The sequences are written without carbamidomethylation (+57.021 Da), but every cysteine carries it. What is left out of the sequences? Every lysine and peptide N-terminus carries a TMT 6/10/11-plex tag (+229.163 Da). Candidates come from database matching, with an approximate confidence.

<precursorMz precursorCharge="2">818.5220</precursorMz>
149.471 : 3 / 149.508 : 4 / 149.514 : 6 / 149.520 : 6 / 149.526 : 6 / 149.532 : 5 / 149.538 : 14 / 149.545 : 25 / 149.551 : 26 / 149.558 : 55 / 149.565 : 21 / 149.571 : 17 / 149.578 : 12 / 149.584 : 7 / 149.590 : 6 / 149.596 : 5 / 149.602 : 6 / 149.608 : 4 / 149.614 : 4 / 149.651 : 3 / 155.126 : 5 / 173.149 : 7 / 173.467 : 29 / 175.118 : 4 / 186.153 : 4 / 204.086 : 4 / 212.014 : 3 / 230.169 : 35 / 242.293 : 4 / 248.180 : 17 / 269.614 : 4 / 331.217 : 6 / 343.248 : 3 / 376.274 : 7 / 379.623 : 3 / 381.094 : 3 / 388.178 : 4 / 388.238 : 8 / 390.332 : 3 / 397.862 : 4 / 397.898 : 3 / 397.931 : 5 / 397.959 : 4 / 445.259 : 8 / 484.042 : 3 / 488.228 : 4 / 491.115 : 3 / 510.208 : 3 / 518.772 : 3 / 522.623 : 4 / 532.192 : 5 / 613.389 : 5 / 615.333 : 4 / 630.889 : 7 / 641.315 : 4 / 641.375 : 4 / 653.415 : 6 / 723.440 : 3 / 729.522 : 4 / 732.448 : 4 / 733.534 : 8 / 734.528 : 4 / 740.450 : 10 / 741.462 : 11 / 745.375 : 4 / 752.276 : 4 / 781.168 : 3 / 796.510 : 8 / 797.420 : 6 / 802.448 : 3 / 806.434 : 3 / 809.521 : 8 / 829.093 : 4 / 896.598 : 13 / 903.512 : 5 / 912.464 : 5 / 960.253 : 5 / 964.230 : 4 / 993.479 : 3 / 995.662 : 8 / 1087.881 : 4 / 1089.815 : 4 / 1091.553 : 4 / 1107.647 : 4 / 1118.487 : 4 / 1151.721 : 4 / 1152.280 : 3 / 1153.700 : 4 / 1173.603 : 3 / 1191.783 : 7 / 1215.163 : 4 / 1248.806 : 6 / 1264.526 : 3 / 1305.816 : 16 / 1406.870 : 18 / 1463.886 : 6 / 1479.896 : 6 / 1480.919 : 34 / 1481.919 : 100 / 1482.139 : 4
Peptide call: TGGPVVYKK 99%
Mods: only the fixed ones
Elemental formula: C68[13C]12H133N14[15N]3O18
Precursor error: -2.1 ppm
Matched intensity: 20%
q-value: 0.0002
Source protein: alcohol dehydrogenase (CTHT_0004620, G0RXX4)
Species: Chaetomium thermophilum
Neutral mass: 1635.029 Da
Residues whose order the peaks leave open: P4-V5
Labelled peaks: 230.17 -> whole tag, 1305.82 -> y8, 896.60 -> y3, 740.45 -> b6, 445.26 -> b3, 809.52 -> precursor-H2O²⁺, 995.66 -> y4, 733.53 -> y2, 388.24 -> b2, 630.89 -> b8²⁺, 1191.78 -> y6, 376.27 -> y1, 331.22 -> b1, 1248.81 -> y7, 653.42 -> y8²⁺, 613.39 -> a5, 903.51 -> b7, 641.38 -> b5

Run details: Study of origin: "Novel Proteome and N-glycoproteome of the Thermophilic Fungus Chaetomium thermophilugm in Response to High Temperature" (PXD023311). Organism of origin: Thermochaetoides thermophila. Sample conditions: strain: CGMCC 3.17990; material: mycelium; medium: CCM medium; time: 3 days growth; temperature: 30, 50 and 55 °C mixed in one TMT set; fraction: 10. The peptides come from proteins digested with trypsin. Recorded with HCD fragmentation (instrument: Q Exactive Plus).